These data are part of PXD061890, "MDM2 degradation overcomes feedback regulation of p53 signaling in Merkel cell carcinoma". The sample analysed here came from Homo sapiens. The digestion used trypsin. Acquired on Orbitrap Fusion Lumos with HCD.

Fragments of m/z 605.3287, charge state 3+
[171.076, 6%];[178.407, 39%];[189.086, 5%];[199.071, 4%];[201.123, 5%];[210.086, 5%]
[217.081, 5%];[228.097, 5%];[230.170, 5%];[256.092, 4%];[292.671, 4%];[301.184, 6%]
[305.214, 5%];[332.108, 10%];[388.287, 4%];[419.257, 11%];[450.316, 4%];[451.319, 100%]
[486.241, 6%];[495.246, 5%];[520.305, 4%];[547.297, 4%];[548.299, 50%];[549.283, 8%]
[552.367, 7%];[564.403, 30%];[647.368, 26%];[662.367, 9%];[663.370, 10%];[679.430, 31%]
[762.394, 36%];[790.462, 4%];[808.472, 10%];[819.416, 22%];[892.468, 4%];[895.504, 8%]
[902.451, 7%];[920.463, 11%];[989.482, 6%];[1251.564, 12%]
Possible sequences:
#1 (+304.21)-NEVNGTSEDIK(+304.21) (firm)
Chemical formula: C64[13C]14H130N16[15N]4O28 | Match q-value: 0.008 | Protein match: Luc7-like protein 3 (LUC7L3, O95232) | Residues: 414-424 | Precursor neutral mass: 1812.964 Da | Residues whose order the peaks leave open: N4-T6
Assigned peaks:
* 171.076 = internal TS-18
* 189.086 = internal TS
* 199.071 = internal SE-18
* 217.081 = internal SE
* 305.214 = cleaved tag
* 332.108 = internal SED
* 419.257 = b1
* 451.319 = y1
* 520.305 = a2
* 548.299 = b2
* 564.403 = y2
* 647.368 = b3
* 679.430 = y3
* 790.462 = y4-18
* 808.472 = y4
* 895.504 = y5
* 902.451 = b6-17
* 989.482 = b7-17